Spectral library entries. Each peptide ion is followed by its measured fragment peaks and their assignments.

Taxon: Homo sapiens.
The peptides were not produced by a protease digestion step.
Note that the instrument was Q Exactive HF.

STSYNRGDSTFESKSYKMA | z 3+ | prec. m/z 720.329
```text
161.092=90.23 "a(2)"
171.077=37.33 "b(2)-H2O"
189.087=74.96 "b(2)"
216.134=34.69 "internal SK"
221.094=85.84 "y(2)"
258.108=37.41 "b(3)-H2O"
292.166=23.27 "internal YK"
349.191=32.57 "y(3)"
510.237=22.22 "internal SYKM"
594.323=29.67
599.285=37.66 "y(5)"
665.318=30.25
665.644=33.98
690.693=21.35
690.982=30.15
693.297=26.50
723.364=21.46
727.379=23.05 "y(6)"
814.415=53.55 "y(7)"
815.382=44.26
824.368=30.18 "b(15)^2"
875.913=42.75
876.400=41.21
881.375=77.08 "b(8)"
896.896=23.21 "b(16)-H2O^2"
905.922=23.68
932.479=35.54
932.914=34.58
941.422=35.24
943.437=50.68 "y(8)"
968.413=37.78 "b(9)"
969.940=77.03 "b(17)^2"
985.940=100.00 "y(17)^2"
1051.448=38.01 "b(10)-H2O"
1069.454=76.32 "b(10)"
1090.522=27.91 "y(9)"
1157.491=22.22
1216.530=37.23 "b(11)"
1345.567=49.80 "b(12)"
1432.575=25.21 "b(13)"
```
Confidence: 0.99

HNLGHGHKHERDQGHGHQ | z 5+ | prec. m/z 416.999
```text
147.077=58.35 "y(1)"
167.094=49.12
178.062=18.14
195.087=63.09
200.141=18.81
252.110=65.43 "b(2)"
266.141=32.40
280.143=20.74 "b(5)^2"
341.159=19.13 "y(3)"
346.976=24.38
347.179=17.65 "b(3)-H2O"
363.178=19.78
365.197=22.90 "b(3)"
382.186=22.27
382.387=28.34
413.596=41.89 "prec-NH3^5"
413.792=39.89 "prec-NH3^5 13C"
413.996=21.90 "prec-NH3^5 13C2"
422.216=40.70 "b(4)"
428.963=33.01
429.212=42.77
431.211=19.24
441.228=21.13 "b(8)^2"
450.217=18.36
473.226=24.60
477.485=85.94
477.731=100.00
477.977=38.89
489.236=22.58 "y(12)^3"
513.745=19.26
527.046=17.41
535.256=23.61 "y(5)"
569.339=27.42
571.612=23.85
577.787=17.85
590.612=22.51
592.263=22.11 "y(10)-NH3^2"
599.958=30.71 "b(16)^3"
600.284=34.33 "b(16)^3 13C"
601.263=23.77
```
Confidence: 0.99

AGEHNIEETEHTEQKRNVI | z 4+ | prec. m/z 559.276
```text
217.097=37.55
289.143=27.91
297.655=72.42
372.165=30.45
475.178=42.24
509.215=54.65 "b(5)"
541.255=29.08
546.272=47.07
550.295=30.44
551.252=28.95
553.283=30.17
555.019=41.99 "prec-NH3^4"
562.811=58.26 "y(9)^2"
582.292=41.95
586.798=29.60
587.040=53.04
587.278=36.41
618.846=31.96
622.300=82.19 "b(6)"
627.328=35.34 "y(10)^2"
629.005=39.99
659.644=36.66 "y(16)^3"
662.377=51.32
669.334=33.94 "y(11)-NH3^2"
677.851=61.27 "y(11)^2"
678.341=50.25 "y(11)^2 13C"
685.342=28.93
691.022=45.89
691.345=61.70
721.686=34.84 "y(18)^3"
722.011=53.25 "y(18)^3 13C"
724.358=28.18
728.031=34.75
733.361=73.18 "y(12)-H2O^2"
742.381=100.00 "y(12)^2"
751.347=42.99 "b(7)"
797.888=38.88 "y(13)-H2O^2"
806.896=51.29 "y(13)^2"
886.506=45.28 "y(7)"
987.553=34.55 "y(8)"
```
Confidence: 0.99

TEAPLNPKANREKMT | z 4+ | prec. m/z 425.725
```text
120.065=21.94 "y(1)"
120.082=9.53
129.102=28.12
140.071=37.30
141.102=19.01 "internal AP-CO"
155.082=12.61
168.066=21.96
169.097=17.46 "internal AP"
173.092=13.90
183.149=35.91 "internal PL-CO"
185.092=20.19
195.084=9.76
203.103=100.00 "a(2)"
211.144=21.79 "internal PL"
226.157=11.53 "internal PK"
231.097=47.88 "b(2)"
251.105=8.89 "y(2)"
325.187=27.17 "internal PLN"
401.905=9.91
461.251=15.92
466.923=71.44 "y(12)^3"
469.759=11.76
478.263=15.38
489.264=12.83 "y(8)^2"
490.605=10.52 "y(13)^3"
526.283=10.27
526.776=8.91
535.276=12.23
537.790=66.85 "y(9)^2"
574.839=11.92
586.301=11.44 "y(10)-NH3^2"
594.812=43.41 "y(10)^2"
640.358=10.16
640.845=8.74
651.354=34.08 "y(11)^2"
699.885=36.11 "y(12)^2"
700.377=23.89 "y(12)^2 13C"
849.429=22.58 "y(7)"
1074.573=14.89 "y(9)"
1075.563=9.68 "y(9) 13C"
```
Confidence: 0.99